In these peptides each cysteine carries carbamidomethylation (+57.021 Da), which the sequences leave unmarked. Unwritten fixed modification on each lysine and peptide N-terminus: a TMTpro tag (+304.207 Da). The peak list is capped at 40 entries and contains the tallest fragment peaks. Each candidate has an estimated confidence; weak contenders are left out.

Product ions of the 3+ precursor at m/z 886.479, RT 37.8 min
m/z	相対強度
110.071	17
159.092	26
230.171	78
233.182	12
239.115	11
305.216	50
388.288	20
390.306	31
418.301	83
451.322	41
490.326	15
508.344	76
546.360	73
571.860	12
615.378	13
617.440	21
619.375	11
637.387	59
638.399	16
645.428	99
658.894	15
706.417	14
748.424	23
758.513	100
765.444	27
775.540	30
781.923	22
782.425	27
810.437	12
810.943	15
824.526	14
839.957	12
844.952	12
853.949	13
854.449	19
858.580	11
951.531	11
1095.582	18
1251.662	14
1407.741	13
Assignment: LKEYSSMDGSWQEGK
Estimated confidence: 0.99
Mods: only the fixed ones
Protein match: Sphingosine-1-phosphate lyase 1 (Sgpl1, Q8R0X7)
Organism: Mus musculus
Neutral mass: 2656.415 Da
Order taken from the database: K2-E3, M7-D8
Fragment assignments: 451.322: y1 | 508.344: y2 | 637.387: y3 | 765.444: y4 | 951.531: y5 | 1095.582: y7 | 418.301: b1 | 490.326: b3++ | 571.860: b4++ | 615.378: b5++ | 658.894: b6++ | 781.923: b8++ | 810.437: b9++ | 853.949: b10++ | 619.375: y3-H2O | 748.424: y4-NH3 | 844.952: b10-H2O++ | 390.306: a1 | 159.092: imm. W | 305.216: cleaved tag | 782.425: b8++ iso1 | 810.943: b9++ iso1 | 854.449: b10++ iso1

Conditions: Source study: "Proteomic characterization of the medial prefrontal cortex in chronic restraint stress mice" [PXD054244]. Taxonomy: Mus musculus. The sample: material: medial prefrontal cortex. enzyme=trypsin. Instrument for these spectra: Orbitrap Fusion Lumos.